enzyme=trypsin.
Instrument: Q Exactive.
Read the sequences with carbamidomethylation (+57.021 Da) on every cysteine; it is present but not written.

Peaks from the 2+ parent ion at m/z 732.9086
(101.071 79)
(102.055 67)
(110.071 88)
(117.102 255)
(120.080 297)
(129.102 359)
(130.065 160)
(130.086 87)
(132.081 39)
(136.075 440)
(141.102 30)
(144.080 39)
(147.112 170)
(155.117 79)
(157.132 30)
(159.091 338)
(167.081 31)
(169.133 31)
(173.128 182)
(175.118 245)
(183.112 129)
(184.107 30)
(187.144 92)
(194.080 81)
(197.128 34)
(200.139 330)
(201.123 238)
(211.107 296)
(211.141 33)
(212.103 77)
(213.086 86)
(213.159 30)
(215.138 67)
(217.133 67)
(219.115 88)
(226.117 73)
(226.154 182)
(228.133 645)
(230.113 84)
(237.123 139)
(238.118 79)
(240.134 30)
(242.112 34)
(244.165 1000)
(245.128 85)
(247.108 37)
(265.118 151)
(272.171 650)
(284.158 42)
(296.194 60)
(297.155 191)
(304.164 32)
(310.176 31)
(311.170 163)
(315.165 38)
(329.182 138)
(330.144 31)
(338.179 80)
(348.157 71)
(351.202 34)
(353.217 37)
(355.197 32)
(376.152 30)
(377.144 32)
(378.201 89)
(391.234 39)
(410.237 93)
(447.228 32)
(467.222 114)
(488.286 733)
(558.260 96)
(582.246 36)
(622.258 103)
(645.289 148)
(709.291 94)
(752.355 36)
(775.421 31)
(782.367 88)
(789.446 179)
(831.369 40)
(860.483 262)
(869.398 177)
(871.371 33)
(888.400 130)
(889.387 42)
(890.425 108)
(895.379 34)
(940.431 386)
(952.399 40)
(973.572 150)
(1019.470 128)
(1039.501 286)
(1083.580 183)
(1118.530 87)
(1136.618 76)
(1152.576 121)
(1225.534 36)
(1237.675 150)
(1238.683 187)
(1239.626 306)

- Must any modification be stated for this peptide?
  No reportable modification.

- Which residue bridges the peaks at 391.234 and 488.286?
  The distance between the peaks is 97.052, which fits the residue mass of proline (P), 97.053.

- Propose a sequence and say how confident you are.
  VQTYLASTIPFPK
Certainty: 0.99

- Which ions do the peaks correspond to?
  {"101.071": "imm(Q)", "120.080": "imm(F)", "129.102": "y1-H2O", "130.086": "y1-NH3", "136.075": "imm(Y)", "147.112": "y1", "200.139": "a2", "211.107": "b2-NH3", "226.154": "y2-H2O", "228.133": "b2", "244.165": "y2", "311.170": "b3-H2O", "329.182": "b3", "378.201": "internal TYL", "391.234": "y3", "488.286": "y4", "789.446": "y7", "860.483": "y8", "973.572": "y9", "1136.618": "y10", "1237.675": "y11", "1238.683": "y11 isotope"}

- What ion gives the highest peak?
  You are looking at y2 at m/z 244.165, which corresponds to the last 2 residues (PK), charge 1+.

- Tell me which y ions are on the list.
  y1, y2, y3, y4, y7, y8, y9, y10 and y11.

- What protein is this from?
  3-hydroxyacyl-CoA dehydrogenase type-2 (MEDL_30138, A0A8S3SHT2), residues 211 to 223.